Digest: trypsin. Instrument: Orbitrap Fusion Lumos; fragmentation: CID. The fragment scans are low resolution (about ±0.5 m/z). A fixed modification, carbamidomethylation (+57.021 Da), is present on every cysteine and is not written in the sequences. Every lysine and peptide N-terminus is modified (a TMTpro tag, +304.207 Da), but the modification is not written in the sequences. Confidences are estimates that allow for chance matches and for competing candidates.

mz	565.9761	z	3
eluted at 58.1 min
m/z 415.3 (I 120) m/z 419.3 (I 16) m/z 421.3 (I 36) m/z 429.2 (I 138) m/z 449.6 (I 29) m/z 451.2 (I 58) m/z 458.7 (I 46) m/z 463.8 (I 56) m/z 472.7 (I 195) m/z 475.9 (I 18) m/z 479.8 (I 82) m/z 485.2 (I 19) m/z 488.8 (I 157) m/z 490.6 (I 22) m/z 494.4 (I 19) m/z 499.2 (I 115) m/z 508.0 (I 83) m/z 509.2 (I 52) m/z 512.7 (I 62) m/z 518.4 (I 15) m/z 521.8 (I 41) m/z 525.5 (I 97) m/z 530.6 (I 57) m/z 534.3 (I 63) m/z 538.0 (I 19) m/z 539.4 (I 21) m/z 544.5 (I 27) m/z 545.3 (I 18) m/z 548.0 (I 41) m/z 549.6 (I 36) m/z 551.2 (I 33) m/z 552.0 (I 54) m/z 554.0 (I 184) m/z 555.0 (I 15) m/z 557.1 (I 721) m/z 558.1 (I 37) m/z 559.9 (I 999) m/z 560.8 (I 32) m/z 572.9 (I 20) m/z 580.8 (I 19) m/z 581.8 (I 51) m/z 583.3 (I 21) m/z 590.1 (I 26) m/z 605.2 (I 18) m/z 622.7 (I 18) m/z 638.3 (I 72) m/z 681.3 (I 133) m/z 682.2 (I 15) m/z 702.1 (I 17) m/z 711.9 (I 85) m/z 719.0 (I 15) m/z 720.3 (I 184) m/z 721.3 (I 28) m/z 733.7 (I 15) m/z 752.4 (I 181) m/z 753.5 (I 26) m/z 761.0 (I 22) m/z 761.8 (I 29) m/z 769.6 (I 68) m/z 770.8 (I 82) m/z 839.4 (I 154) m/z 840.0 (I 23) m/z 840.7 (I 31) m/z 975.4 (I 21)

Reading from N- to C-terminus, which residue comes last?
R, arginine.

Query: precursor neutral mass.
That works out to 1694.906 Da: (m/z − 1.00728) × 3.

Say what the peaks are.
ion	m/z
y3	421.3
y4	534.3
y5	681.3
y7	839.4
y8^2+	488.8
b5	720.3
b6^2+	429.2
b7^2+	472.7
b10^2+	638.3
b11^2+	711.9
y8-H2O^2+	479.8
b8-H2O^2+	499.2
y6 or b12-H2O^2+	752.4
p-H2O^3+	559.9
y5 13C	682.2
b5 13C	721.3

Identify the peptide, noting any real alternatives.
{"GGVSDHSAFLFVR": "secure"}

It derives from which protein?
Myomesin-2 (MYOM2, P54296), residues 361 to 373.